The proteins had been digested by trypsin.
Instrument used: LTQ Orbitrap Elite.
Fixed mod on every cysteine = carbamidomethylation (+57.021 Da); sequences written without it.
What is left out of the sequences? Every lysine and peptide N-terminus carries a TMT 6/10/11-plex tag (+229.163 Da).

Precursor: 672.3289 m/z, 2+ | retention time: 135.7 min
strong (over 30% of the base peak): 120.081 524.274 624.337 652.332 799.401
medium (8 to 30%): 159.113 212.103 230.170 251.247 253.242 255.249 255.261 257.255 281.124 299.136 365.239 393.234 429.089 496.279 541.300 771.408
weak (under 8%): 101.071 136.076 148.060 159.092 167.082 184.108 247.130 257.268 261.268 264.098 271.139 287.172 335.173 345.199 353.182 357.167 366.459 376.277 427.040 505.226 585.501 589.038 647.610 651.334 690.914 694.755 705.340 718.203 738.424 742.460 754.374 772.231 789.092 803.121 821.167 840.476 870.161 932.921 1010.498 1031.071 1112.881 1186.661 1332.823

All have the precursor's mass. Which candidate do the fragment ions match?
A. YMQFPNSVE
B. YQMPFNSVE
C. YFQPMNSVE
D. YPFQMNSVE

YMQFPNSVE (A). Matching the b and y ions to the spectrum gives 7 for A, 5 for B, 4 for C and 4 for D.

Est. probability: 99%
Peak assignments: y1 148.06, y2 247.13, b1 393.23, b2 524.27, b3 652.33, b4 799.40, b6 1010.50, a1 365.24, a2 496.28, a3 624.34, a4 771.41, PN-CO internal 184.11, PN internal 212.10, PNS-H2O internal 281.12, PNS internal 299.14, immonium Q 101.07, immonium F 120.08, immonium Y 136.08, tag ion 230.17